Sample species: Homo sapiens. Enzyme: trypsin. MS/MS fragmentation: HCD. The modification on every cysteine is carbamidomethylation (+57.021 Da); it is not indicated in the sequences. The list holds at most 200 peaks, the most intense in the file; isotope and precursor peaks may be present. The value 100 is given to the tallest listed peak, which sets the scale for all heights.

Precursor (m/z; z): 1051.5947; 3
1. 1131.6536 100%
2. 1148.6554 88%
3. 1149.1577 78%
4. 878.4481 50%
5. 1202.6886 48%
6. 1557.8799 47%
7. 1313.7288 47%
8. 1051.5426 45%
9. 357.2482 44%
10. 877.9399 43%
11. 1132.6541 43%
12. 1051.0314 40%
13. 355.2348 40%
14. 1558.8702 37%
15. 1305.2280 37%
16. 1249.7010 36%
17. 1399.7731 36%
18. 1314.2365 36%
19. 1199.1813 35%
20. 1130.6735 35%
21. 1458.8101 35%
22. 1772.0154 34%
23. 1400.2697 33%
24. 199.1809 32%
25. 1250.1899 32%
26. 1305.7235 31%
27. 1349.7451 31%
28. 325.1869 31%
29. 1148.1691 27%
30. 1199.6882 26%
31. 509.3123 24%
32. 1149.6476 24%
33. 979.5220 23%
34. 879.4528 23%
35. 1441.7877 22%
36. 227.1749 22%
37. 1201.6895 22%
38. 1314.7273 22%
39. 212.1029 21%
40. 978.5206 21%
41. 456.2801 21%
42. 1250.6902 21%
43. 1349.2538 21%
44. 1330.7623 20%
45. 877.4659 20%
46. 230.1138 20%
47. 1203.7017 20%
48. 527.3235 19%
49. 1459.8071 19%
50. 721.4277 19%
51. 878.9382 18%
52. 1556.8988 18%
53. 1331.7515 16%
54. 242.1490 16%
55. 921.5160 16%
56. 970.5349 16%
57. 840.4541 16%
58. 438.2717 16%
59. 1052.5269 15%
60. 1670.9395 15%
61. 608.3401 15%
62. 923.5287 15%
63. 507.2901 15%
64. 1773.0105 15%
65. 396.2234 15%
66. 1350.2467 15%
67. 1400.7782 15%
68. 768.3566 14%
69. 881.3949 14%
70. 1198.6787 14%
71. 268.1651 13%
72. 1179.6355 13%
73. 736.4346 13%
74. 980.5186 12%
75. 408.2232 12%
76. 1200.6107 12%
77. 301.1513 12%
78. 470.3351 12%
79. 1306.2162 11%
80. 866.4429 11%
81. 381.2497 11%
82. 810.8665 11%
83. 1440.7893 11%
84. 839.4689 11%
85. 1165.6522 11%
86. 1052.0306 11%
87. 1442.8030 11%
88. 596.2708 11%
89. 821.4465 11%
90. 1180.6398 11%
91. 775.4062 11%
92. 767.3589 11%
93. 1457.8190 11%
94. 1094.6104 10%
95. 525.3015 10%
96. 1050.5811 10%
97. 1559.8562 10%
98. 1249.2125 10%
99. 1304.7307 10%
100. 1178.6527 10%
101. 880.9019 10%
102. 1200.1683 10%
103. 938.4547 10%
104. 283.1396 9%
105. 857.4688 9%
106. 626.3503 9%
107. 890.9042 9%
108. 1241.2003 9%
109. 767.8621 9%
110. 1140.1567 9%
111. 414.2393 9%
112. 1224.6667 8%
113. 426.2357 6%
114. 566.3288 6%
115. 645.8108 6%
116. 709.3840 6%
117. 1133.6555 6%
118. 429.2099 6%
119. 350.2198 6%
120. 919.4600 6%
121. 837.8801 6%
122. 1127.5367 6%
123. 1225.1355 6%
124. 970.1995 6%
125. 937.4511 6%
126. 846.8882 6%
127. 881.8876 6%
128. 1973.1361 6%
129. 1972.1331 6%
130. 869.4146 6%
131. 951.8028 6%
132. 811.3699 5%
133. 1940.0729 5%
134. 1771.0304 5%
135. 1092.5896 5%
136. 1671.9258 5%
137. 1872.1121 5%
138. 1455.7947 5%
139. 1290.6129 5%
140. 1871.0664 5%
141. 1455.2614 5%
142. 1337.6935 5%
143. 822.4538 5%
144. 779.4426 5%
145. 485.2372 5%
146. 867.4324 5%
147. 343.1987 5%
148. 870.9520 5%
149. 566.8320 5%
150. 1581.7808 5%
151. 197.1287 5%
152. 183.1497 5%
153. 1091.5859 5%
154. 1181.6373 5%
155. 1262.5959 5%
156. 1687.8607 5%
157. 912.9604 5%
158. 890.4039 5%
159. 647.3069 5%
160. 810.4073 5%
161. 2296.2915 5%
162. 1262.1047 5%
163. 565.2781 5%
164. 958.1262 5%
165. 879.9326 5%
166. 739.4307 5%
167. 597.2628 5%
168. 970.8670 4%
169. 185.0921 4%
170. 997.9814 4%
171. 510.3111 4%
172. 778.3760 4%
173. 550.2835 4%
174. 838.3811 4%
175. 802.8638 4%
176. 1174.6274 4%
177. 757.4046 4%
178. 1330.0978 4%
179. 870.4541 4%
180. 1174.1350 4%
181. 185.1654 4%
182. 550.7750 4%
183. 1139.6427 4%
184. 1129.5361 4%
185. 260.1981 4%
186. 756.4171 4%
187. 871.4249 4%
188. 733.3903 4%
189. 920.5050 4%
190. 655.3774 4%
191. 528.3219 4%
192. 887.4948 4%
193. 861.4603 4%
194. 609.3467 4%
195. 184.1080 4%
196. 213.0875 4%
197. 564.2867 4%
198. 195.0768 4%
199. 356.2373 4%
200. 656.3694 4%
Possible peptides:
1. IIQTAQTTPVQTVTIVQQAPLGQHQ[+0.9840]LPIK	secure
Modifications: deamidation on Q25; Formula: C141H238N38O43; Calculated mass: 3151.7605 Da; Mass error: +0.6 ppm; Explained intensity: 57%; Backbone bonds with an ion: 21 of 28; Organism: Homo sapiens; Observed mass: 3151.762 Da; Stretches of unproven order: P9-Q11, P20-L21, G22-Q23, H24-Q25, I28-K29
Fragment annotation: 197.1287 int(PV), 199.1809 a2, 212.1029 int(QT-18), 227.1749 b2, 230.1138 int(QT), 242.1490 int(IQ), 260.1981 y2, 268.1651 int(PLG), 283.1396 int(QTA-18), 301.1513 int(QTA), 325.1869 int(PVQ), 343.1987 int(IQT), 355.2348 b3, 356.2373 b3 M+1, 357.2482 y3, 396.2234 int(PLGQ), 426.2357 int(TPVQ), 429.2099 int(QTAQ), 438.2717 b4-18, 456.2801 b4, 470.3351 y4, 509.3123 b5-18, 510.3111 b5-18 M+1, 525.3015 int(PVQTV), 527.3235 b5, 528.3219 b5 M+1, 566.3288 y10(2+), 566.8320 y10(2+) M+1, 626.3503 int(PVQTVT), 655.3774 b6, 736.4346 y6, 756.4171 b7, 779.4426 y14(2+), 839.4689 b8-18, 840.4541 b8-17, 857.4688 b8, 921.5160 y8, 1131.6536 y10, 1132.6541 y10 M+1, 1133.6555 y10 M+2, 1139.6427 y21-18(2+), 1140.1567 y21-17(2+), 1148.6554 y21(2+), 1149.1577 y21(2+) M+1, 1199.1813 y22(2+), 1199.6882 y22(2+) M+1, 1202.6886 y11, 1203.7017 y11 M+1, 1241.2003 y23-17(2+), 1249.7010 y23(2+), 1304.7307 y24-18(2+), 1305.2280 y24-17(2+), 1305.7235 y24-17(2+) M+1, 1306.2162 y24-17(2+) M+2, 1313.7288 y24(2+), 1314.2365 y24(2+) M+1, 1314.7273 y24(2+) M+2, 1330.7623 y12, 1349.2538 y25(2+), 1349.7451 y25(2+) M+1, 1350.2467 y25(2+) M+2, 1399.7731 y26(2+), 1400.2697 y26(2+) M+1, 1400.7782 y26(2+) M+2, 1441.7877 y13-17, 1442.8030 y13-17 M+1, 1458.8101 y13, 1459.8071 y13 M+1, 1557.8799 y14, 1558.8702 y14 M+1, 1670.9395 y15, 1772.0154 y16, 1773.0105 y16 M+1, 1871.0664 y17, 1972.1331 y18, 1973.1361 y18 M+1, 2296.2915 y21